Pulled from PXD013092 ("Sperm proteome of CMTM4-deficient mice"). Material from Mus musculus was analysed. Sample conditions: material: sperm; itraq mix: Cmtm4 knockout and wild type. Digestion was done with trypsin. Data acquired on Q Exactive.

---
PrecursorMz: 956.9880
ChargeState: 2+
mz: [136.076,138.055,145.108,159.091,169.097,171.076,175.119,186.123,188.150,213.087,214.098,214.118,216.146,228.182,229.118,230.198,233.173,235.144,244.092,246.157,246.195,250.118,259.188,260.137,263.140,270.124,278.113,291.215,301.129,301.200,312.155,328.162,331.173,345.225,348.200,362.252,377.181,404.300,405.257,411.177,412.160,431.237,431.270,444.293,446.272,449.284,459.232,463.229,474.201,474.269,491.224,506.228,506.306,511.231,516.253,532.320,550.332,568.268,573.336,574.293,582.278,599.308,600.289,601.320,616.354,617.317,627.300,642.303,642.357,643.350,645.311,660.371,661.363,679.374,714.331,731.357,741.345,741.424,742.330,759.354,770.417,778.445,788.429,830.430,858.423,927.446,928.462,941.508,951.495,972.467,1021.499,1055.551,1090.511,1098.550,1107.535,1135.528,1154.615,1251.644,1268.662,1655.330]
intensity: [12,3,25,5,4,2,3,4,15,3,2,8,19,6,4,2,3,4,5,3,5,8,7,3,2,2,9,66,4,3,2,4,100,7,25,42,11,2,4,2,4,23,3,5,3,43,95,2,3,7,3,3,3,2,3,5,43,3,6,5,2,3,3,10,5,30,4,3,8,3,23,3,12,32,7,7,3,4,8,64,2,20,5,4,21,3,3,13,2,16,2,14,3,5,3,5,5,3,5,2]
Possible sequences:
* [+144.1021]-ADQWNVNYVETSAK[+144.1021], probability 0.99
Chemical formula: C79[13C]6H129N21[15N]2O27
Calculated mass: 1911.9570 Da
Mass error: +2.3 ppm
Intensity explained: 80%
Backbone bonds with an ion: 13 of 13
Neutral mass: 1911.961 Da
Order taken from the database: none
Marked peaks: 331.173 b2 | 459.232 b3 | 291.215 y1 | 759.354 b5 | 449.284 y3 | 550.332 y4 | 362.252 y2 | 679.374 y5 | 617.317 a4 | 145.108 whole tag | 645.311 b4 | 431.237 a3 | 858.423 b6 | 778.445 y6 | 216.146 b1 | 972.467 b7 | 188.150 a1 | 1055.551 y8 | 941.508 y7 | 661.363 y5-H2O | 136.076 Y immonium | 377.181 VNY internal | 278.113 NY internal | 250.118 NY-CO internal | 742.330 b5-NH3 | 214.118 NV internal | 731.357 a5 | 345.225 y2-NH3 | 1268.662 y10 | 1135.528 b8 | 1154.615 y9 | 159.091 W immonium | 532.320 y4-H2O | 244.092 DQ internal | 328.162 NVN internal | 235.144 YV-CO internal | 186.123 NV-CO internal | 301.129 WN internal | 229.118 VE internal | 627.300 b4-H2O | 830.430 a6 | 741.345 b5-H2O | 1251.644 y10-NH3 | 506.228 NYVE internal | 431.270 y3-H2O | 491.224 NVNY internal | 1107.535 a8 | 263.140 YV internal